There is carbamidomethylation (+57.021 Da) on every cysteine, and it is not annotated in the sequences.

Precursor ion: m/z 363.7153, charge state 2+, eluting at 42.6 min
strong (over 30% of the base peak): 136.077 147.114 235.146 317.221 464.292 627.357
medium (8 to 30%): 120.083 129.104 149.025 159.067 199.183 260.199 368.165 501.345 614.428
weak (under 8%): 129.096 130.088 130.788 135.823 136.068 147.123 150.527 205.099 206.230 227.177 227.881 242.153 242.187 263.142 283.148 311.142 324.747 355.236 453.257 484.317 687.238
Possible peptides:
  VYFGLK - 99%
Modified residues: none
Chemical formula: C37H55N7O8
Calculated mass: 725.4112 Da
Precursor mass error: +6.6 ppm
Measured neutral mass: 725.416 Da
Residues whose order the peaks leave open: none
Assigned peaks: immonium F 120.083, y1-H2O 129.104, y1-NH3 130.088, immonium Y 136.077, y1 147.114, internal-FG 205.099, a2 235.146, y2-H2O 242.187, y2 260.199, b2 263.142, internal-YF-CO 283.148, internal-YF 311.142, y3 317.221, internal-YFG 368.165, y4 464.292, y5 627.357

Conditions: Sample: Homo sapiens. Cleaved with trypsin. Fragmentation was done with HCD.